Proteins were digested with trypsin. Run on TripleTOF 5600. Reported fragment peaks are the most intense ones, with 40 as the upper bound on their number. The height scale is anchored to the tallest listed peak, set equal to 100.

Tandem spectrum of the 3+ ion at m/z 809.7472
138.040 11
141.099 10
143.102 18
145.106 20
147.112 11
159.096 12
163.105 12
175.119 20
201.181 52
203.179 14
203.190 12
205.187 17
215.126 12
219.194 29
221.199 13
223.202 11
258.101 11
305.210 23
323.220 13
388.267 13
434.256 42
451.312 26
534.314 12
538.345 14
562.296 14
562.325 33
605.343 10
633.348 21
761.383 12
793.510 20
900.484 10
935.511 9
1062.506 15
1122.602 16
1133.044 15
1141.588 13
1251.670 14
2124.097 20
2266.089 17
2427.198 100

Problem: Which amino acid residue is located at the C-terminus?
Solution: Arginine, R.

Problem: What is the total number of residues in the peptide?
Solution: It contains 15 residues.

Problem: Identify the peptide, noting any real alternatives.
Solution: [iTRAQ8plex]-EQAQSAQEEAEEWK[iTRAQ8plex]R
Posterior probability: 0.99

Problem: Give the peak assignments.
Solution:
mz,ion
175.119,y1
434.256,b1
534.314,a2
562.325,b2
633.348,b3
793.510,y3
1122.602,y6
1251.670,y7

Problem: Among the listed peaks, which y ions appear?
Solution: y1, y3, y6 and y7.

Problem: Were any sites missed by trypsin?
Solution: Missed sites: 1, after K14.

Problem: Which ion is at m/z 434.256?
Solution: Peak m/z 434.256 -> b1: the first residue (E), charge 1+.